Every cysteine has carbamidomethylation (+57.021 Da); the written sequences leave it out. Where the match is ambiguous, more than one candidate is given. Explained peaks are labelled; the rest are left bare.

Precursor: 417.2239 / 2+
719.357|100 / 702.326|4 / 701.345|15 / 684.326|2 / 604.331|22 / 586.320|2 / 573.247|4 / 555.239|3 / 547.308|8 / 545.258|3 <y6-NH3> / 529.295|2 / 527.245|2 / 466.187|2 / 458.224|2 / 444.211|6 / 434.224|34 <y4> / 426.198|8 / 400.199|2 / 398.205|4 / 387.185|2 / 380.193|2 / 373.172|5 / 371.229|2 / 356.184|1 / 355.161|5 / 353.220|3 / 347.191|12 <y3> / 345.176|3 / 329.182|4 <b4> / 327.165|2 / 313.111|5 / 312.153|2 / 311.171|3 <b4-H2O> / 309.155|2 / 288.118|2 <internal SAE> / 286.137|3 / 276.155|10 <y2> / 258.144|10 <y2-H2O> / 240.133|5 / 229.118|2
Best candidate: TVAGASAEK
P(correct): 0.85
Next best: EKADELK picked at isotope +1 (0.05)
PTMs: none
Calculated monoisotopic mass: 832.4290 Da
Bonds covered: 4 of 8
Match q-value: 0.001

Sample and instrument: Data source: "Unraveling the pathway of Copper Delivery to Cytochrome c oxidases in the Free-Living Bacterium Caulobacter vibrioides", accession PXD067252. Species: Caulobacter vibrioides NA1000. The proteins were cleaved with trypsin. Instrument: timsTOF Pro.